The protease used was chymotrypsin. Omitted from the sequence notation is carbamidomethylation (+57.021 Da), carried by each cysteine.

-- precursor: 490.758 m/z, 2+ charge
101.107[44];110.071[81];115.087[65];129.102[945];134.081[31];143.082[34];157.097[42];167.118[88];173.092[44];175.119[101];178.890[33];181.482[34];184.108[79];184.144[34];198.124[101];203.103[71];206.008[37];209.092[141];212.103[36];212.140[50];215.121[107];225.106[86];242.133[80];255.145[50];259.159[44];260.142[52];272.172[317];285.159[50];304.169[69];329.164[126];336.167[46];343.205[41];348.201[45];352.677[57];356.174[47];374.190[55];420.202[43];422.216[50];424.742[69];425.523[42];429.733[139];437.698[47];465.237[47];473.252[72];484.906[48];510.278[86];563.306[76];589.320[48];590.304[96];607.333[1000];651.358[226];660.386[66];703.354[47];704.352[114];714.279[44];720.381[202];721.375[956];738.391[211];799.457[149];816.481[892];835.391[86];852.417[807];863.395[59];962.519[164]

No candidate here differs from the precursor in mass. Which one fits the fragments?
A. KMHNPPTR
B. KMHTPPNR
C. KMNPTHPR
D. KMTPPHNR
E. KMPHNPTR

C, peptide KMNPTHPR. Match counts for b and y ions: 4 for A, 5 for B, 9 for C, 4 for D and 4 for E.

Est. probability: 99%
Fragment ions: 175.119 y1 | 272.172 y2 | 510.278 y4 | 607.333 y5 | 304.169 y5 2+ | 721.375 y6 | 852.417 y7 | 260.142 b2 | 374.190 b3 | 255.145 y2-NH3 | 589.320 y5-H2O | 590.304 y5-NH3 | 704.352 y6-NH3 | 352.677 y6-NH3 2+ | 835.391 y7-NH3 | 242.133 b2-H2O | 356.174 b3-H2O | 101.107 a1 | 184.108 internal NP-CO | 212.103 internal NP | 336.167 internal PTH | 110.071 imm(H)